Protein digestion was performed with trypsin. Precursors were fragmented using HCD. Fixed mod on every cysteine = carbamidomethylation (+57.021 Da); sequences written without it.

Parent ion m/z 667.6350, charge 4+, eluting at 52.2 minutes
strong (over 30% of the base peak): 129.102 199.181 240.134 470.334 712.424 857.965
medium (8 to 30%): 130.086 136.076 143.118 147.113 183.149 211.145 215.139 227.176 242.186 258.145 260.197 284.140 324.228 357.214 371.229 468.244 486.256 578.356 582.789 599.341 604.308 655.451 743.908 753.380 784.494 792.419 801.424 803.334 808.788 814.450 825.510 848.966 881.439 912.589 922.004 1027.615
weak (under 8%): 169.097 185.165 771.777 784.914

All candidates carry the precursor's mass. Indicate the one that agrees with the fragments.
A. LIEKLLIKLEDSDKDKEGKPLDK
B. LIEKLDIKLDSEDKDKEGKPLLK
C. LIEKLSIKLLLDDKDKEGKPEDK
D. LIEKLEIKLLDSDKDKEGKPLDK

The answer is LIEKLDIKLDSEDKDKEGKPLLK, option B. The b and y ions that match come to 3 for A, 16 for B, 3 for C and 3 for D.

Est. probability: 0.99
Matched peaks:
y1-H2O+ 129.102
y1-NH3+ 130.086
y1+ 147.113
int. PL-CO 183.149
a2+ 199.181
int. PL 211.145
b2+ 227.176
int. EK-H2O 240.134
y2-H2O+ 242.186
int. EK 258.145
y2+ 260.197
int. PLL 324.228
int. KLD 357.214
int. IEK 371.229
y4+ 470.334
int. EKLD 486.256
y10++ 578.356
y6+ 655.451
b6+ 712.424
y13++ 743.908
y7+ 784.494
y14-H2O++ 792.419
y14++ 801.424
y21+++ 814.450
b7+ 825.510
y15-H2O++ 848.966
y15++ 857.965
y8+ 912.589
y16++ 922.004
y9+ 1027.615